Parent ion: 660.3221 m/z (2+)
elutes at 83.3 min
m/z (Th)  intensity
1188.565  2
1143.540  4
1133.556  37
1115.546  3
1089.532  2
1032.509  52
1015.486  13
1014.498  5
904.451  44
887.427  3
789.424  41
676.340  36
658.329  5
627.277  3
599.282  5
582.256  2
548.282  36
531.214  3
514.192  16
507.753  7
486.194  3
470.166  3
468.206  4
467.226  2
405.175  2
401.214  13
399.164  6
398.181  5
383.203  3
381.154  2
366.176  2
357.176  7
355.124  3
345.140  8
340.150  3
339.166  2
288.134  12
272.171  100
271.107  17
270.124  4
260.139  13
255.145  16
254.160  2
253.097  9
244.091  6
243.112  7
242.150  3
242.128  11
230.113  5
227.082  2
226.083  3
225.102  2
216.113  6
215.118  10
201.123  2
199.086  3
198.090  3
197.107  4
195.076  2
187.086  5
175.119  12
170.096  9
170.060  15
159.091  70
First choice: WTQDLQFEPR (prob. 0.99)
Mods: none
Chemical formula: C60H86N16O18
Monoisotopic mass: 1318.6306 Da
Bond coverage: 9 of 9
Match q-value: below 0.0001
Protein: Oligopeptide/dipeptide ABC transporter, periplasmic substrate-binding protein (SPO3774, Q5LLZ1)
Neutral mass: 1318.630 Da
Order not fixed by the main ion series: none
Fragment assignments: 159.091 (imm. W) | 175.119 (y1) | 230.113 (int(TQ)) | 242.150 (int(LQ)) | 244.091 (int(QD)) | 254.160 (y2-H2O) | 255.145 (y2-NH3) | 260.139 (a2) | 270.124 (b2-H2O) | 272.171 (y2) | 288.134 (b2) | 345.140 (int(TQD)) | 357.176 (int(QDL)) | 383.203 (y3-H2O) | 398.181 (b3-H2O) | 399.164 (b3-NH3) | 401.214 (y3) | 405.175 (int(QFE)) | 507.753 (y8-H2O(2+)) | 514.192 (b4-NH3) | 531.214 (b4) | 548.282 (y4) | 627.277 (b5-NH3) | 658.329 (y5-H2O) | 676.340 (y5) | 789.424 (y6) | 887.427 (y7-NH3) | 904.451 (y7) | 1014.498 (y8-H2O) | 1015.486 (y8-NH3) | 1032.509 (y8) | 1115.546 (y9-H2O) | 1133.556 (y9)

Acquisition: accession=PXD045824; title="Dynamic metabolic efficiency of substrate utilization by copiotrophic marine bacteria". The study's record names Alteromonas macleodii and Ruegeria pomeroyi DSS-3. Recorded for this sample: strain: DSS-3; material: cells; medium: acetate. Proteins were digested with trypsin. The measurements were made on Orbitrap Fusion.